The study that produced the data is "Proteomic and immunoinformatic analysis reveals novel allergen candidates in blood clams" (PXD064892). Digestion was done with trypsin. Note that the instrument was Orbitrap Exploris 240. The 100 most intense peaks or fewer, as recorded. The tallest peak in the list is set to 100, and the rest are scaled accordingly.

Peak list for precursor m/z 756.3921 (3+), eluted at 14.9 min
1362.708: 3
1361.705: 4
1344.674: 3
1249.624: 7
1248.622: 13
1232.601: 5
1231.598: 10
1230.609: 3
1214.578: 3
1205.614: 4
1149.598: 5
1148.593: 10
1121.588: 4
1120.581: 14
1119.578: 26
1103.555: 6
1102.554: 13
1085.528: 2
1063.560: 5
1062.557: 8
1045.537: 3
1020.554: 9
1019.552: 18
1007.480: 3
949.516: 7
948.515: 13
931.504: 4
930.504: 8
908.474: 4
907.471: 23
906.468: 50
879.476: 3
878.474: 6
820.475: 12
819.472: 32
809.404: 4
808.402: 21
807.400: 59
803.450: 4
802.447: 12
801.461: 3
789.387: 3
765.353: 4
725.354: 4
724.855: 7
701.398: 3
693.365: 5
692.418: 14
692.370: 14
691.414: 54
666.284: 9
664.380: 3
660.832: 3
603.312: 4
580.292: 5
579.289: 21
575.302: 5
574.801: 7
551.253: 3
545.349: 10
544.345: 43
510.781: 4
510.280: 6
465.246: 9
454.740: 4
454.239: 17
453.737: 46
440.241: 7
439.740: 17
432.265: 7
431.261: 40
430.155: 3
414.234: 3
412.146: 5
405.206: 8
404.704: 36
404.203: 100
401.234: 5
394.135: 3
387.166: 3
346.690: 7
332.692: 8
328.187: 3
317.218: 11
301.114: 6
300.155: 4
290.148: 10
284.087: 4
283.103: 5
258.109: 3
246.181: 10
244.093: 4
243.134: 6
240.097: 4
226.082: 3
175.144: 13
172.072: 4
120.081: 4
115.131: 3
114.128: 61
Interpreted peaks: 175.144: y1 +K(me2); 246.181: y2 +A; 317.218: y3 +A; 431.261: y4 +N; 544.345: y5 +I; 691.414: y6 +F; 819.472: y7 +Q; 948.515: y8 +E; 1062.557: y9 +N; 1119.578: y10 +G; 1248.622: y11 +E; 1361.705: y12 +L; 328.187: b3 +(me2)-LGE; 465.246: b4 +H; 579.289: b5 +N; 290.148: b5^2+; 692.370: b6 +I; 346.690: b6^2+; 807.400: b7 +D; 404.203: b7^2+; 906.468: b8 +V; 453.737: b8^2+; 1019.552: b9 +L; 510.280: b9^2+; 1148.593: b10 +E; 574.801: b10^2+; 1205.614: b11 +G; 603.312: b11^2+; 724.855: b13^2+ +NE; 414.234: y4-17; 802.447: y7-17; 930.504: y8-18; 1045.537: y9-17; 1102.554: y10-17; 1230.609: y11-18; 1231.598: y11-17; 1344.674: y12-17; 789.387: b7-18; 114.128: a1; 664.380: a6; 878.474: a8; 172.072: int. GN; 226.082: int. NE-18; 240.097: int. EQ-18; 243.134: int. LE; 244.093: int. NE; 258.109: int. EQ; 283.103: int. EGN-18; 300.155: int. LEG; 301.114: int. EGN; 430.155: int. EGNE; 120.081: imm F; 115.131: a1 13C; 404.704: b7^2+ 13C; 405.206: b7^2+ 13C2; 432.265: y4 13C; 454.239: b8^2+ 13C; 454.740: b8^2+ 13C2; 510.781: b9^2+ 13C; 545.349: y5 13C; 575.302: b10^2+ 13C; 580.292: b5 13C; 692.418: y6 13C; 725.354: b13^2+ 13C; 803.450: y7-17 13C; 808.402: b7 13C; 809.404: b7 13C2; 820.475: y7 13C; 879.476: a8 13C; 907.471: b8 13C; 908.474: b8 13C2; 931.504: y8-18 13C; 949.516: y8 13C; 1020.554: b9 13C; 1063.560: y9 13C; 1103.555: y10-17 13C; 1120.581: y10 13C; 1121.588: y10 13C2; 1149.598: b10 13C; 1232.601: y11-17 13C; 1249.624: y11 13C; 1362.708: y12 13C
Sequence: (me2)-LGEHNIDVLEGNEQFINAAK(me2) (prob. 0.90)
Calculated mass: 2266.1594 Da; Mass error: -2.2 ppm; Bonds covered: 17 of 19; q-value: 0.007